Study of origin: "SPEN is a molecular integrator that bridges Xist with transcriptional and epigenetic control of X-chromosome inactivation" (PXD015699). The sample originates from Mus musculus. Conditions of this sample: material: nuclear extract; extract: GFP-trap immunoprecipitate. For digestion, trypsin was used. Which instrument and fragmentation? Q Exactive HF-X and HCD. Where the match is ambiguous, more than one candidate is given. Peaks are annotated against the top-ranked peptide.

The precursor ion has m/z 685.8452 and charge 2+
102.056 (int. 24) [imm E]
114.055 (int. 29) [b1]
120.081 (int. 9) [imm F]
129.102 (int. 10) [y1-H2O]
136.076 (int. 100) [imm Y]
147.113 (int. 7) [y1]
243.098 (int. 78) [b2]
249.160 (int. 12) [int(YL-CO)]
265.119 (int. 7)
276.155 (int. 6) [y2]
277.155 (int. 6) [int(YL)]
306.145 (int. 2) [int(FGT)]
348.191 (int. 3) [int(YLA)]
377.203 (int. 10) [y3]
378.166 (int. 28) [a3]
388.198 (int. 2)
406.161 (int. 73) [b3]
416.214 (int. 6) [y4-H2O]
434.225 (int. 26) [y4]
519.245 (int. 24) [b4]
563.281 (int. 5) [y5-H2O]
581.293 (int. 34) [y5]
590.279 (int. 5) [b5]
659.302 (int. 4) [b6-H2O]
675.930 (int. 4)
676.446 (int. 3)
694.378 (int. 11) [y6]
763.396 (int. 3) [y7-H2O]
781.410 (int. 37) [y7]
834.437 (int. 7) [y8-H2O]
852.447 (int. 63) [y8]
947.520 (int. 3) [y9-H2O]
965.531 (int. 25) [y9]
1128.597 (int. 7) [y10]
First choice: [Acetyl]-AEYLASIFGTEK (very high)
Mods: acetylation on the N-terminus
Molecular formula: C63H95N13O21
Calculated monoisotopic mass: 1369.6765 Da
Precursor error: -0.5 ppm
Cleavages seen: 11 of 11
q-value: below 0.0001
Neutral mass: 1369.676 Da
Stretches of unproven order: none